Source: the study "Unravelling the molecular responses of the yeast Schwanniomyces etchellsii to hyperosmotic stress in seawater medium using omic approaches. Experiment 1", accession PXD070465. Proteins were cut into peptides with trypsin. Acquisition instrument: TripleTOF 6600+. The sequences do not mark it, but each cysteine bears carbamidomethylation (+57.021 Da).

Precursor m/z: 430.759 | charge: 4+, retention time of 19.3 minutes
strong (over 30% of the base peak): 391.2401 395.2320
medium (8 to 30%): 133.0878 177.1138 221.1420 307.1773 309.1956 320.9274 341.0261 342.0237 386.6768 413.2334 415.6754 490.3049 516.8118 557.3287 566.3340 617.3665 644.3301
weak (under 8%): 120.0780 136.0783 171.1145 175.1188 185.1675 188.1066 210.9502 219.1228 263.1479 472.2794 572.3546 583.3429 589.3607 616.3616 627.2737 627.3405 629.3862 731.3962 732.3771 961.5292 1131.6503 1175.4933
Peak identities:
391.24: y3+ +PFK
490.30: y4+ +V
589.36: y5+ +V
961.53: b9+
1131.65: b11+ +VA
566.33: b11++
572.35: y5-NH3+
629.39: b6-NH3+
472.28: b9-H2O++
557.33: b11-H2O++
120.08: immonium F
Call: LHVKPAVESVAVVPFK (probable, 90%)
Elemental formula: C82H134N20O20 | Explained intensity: 26% | Bonds covered: 4 of 15 | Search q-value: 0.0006 | Observed mass: 1719.007 Da | Stretches of unproven order: L1-S9, V10-A11, P14-K16